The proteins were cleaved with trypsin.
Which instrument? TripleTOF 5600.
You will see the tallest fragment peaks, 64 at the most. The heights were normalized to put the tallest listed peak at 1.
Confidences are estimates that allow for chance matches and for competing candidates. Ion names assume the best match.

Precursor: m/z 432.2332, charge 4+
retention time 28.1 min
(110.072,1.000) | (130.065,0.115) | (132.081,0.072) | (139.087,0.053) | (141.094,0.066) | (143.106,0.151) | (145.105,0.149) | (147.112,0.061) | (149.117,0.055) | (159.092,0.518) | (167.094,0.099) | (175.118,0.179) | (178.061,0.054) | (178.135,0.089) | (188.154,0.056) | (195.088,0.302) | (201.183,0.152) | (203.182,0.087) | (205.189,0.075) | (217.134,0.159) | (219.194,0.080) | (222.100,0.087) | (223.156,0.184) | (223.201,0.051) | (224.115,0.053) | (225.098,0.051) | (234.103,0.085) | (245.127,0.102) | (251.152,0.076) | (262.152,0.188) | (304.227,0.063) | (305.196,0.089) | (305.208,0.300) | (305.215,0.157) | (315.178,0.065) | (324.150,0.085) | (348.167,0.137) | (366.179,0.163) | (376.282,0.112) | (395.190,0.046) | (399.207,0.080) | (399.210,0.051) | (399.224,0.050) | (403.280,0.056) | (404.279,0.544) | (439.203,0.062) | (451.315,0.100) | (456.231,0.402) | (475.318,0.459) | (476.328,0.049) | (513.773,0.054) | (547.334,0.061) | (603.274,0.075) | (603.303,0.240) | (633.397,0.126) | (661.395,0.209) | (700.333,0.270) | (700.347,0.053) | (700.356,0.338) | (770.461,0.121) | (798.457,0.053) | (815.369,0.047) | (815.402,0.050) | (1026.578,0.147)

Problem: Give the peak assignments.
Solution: 175.118: y1 | 262.152: y2 | 399.210: y3 | 456.231: y4 | 603.303: y5 | 700.356: y6 | 815.369: y7 | 404.279: b1 | 475.318: b2 | 661.395: b3 | 798.457: b4 | 1026.578: b6 | 245.127: y2-NH3 | 439.203: y4-NH3 | 376.282: a1 | 633.397: a3 | 770.461: a4 | 167.094: int(GH-CO) | 195.088: int(GH) | 223.156: int(HI-CO) | 225.098: int(HS) | 251.152: int(HI) | 366.179: int(HID) | 110.072: imm H | 159.092: imm W | 305.215: intact tag

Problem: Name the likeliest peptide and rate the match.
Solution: [+304.2054]-VAWHIDPFGHSR
Est. probability: 0.99

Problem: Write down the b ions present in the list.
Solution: b1, b2, b3, b4 and b6.

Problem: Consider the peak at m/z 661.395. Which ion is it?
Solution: Identity of m/z 661.395: b3 - the first 3 residues (VAW), charge 1+.

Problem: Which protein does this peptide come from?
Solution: Lysosomal alpha-mannosidase (MAN2B1, O46432), residues 192 to 203.

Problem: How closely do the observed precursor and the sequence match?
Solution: Referenced to the computed m/z of 432.2336, the error is -1.0 ppm.